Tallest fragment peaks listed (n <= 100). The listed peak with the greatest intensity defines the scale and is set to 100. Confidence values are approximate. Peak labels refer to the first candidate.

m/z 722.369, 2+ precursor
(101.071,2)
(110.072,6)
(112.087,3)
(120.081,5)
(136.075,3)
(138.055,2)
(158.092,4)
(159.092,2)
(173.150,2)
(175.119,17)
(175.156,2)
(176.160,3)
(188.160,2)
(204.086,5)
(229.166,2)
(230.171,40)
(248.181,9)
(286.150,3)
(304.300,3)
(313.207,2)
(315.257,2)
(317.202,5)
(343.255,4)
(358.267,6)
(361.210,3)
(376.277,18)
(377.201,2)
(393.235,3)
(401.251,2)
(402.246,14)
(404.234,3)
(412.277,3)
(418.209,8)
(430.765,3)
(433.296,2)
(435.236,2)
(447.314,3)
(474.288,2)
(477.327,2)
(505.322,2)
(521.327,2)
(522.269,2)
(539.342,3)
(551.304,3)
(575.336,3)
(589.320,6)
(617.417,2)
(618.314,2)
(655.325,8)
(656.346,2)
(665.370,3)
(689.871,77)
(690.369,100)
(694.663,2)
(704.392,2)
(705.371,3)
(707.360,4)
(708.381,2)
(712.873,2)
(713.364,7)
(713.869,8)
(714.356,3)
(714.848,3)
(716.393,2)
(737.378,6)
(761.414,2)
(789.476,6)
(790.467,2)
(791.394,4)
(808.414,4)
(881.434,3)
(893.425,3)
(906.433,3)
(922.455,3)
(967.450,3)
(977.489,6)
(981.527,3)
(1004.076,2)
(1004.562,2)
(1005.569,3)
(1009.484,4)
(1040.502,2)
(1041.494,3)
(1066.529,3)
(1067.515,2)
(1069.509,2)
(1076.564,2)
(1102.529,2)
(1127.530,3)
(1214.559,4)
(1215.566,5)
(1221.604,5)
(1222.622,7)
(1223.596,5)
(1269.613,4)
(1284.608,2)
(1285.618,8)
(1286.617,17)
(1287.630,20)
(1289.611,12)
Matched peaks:
175.119: y1 +R
435.236: y3 +PY
522.269: y4 +S
707.360: y6 +AN
893.425: y7 +W
1040.502: y8 +F
1127.530: y9 +S
317.202: b1 +[+229.1629]-S
404.234: b2 +S
551.304: b3 +F
737.378: b4 +W
808.414: b5 +A
922.455: b6 +N
1009.484: b7 +S
1269.613: b9 +PY
158.092: y1-NH3
418.209: y3-NH3
713.364: precursor-H2O^2
112.087: Imm-R-NH3
120.081: Imm-F
136.075: Imm-Y
159.092: Imm-W
230.171: whole tag
713.869: precursor-H2O^2 M+1
Putative peptide: [+229.1629]-SSFWANSPYR - strong, 90%
Calculated monoisotopic mass: 1442.7146 Da
Protein match: Protein transport protein sec16 (Sec16a, A0A8I5ZTA3)
Position in protein: 23-32
Order taken from the database: P8-Y9

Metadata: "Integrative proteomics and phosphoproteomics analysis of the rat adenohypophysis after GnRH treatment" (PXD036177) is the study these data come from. This one is from Rattus norvegicus. Experimental condition: material: adenohypophysis; multiplexed conditions: negative control and GnRH (gonadorelin) treated. The proteins had been digested by trypsin. Mass spectrometer Q Exactive HF, fragmentation HCD.